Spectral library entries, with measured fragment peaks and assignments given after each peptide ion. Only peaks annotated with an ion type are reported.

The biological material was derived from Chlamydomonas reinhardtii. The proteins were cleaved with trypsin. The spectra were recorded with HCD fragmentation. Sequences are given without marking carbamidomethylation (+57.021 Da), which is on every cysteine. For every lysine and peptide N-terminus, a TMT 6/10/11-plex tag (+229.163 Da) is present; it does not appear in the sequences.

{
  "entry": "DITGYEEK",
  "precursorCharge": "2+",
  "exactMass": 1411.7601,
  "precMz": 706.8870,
  "peaks": [[136.075, 5, "imm. Y"], [230.169, 100, "cleaved tag"], [345.195, 91, "b1"], [376.274, 46, "y1"], [430.284, 23, "a2"], [458.279, 25, "b2"], [505.316, 33, "y2"], [559.327, 19, "b3"], [616.347, 21, "b4"], [634.357, 17, "y3"], [697.881, 11, "precursor-18^2"], [751.418, 20, "a5"], [779.410, 18, "b5"], [797.422, 14, "y4"], [854.443, 26, "y5"], [880.459, 3, "a6"], [908.453, 30, "b6"], [937.485, 3, "y6-18"], [955.489, 27, "y6"], [1009.502, 9, "a7"], [1037.494, 24, "b7"], [1068.572, 23, "y7"]]
}
Assignment confidence: secure

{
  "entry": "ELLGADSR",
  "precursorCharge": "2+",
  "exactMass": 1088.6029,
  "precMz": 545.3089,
  "peaks": [[112.087, 6, "imm. R-17"], [157.108, 2, "y1-18"], [158.092, 8, "y1-17"], [175.118, 19, "y1"], [230.169, 26, "cleaved tag"], [244.139, 3, "y2-18"], [245.123, 8, "y2-17"], [262.150, 100, "y2"], [331.217, 7, "a1"], [359.211, 24, "b1"], [360.150, 3, "y3-17"], [444.300, 5, "a2"], [472.295, 20, "b2"], [505.234, 4, "y5"], [536.300, 2, "precursor-18^2"], [557.385, 3, "a3"], [585.379, 12, "b3"], [618.319, 3, "y6"], [642.399, 16, "b4"], [685.442, 2, "a5"], [713.438, 6, "b5"], [731.401, 7, "y7"], [828.464, 34, "b6"]]
}
Assignment confidence: secure

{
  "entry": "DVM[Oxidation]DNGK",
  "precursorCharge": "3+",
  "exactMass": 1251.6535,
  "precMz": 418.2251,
  "peaks": [[208.638, 7, "y2-17^2"], [230.169, 58, "cleaved tag"], [345.196, 82, "b1"], [376.274, 33, "y1"], [416.269, 36, "a2"], [433.296, 50, "y2"], [444.264, 100, "b2"], [527.297, 8, "b3-64"], [530.312, 21, "y3-17"], [547.336, 10, "y3"], [591.299, 9, "b3"], [642.327, 10, "b4-64"], [645.338, 18, "y4-17"]]
}
Assignment confidence: secure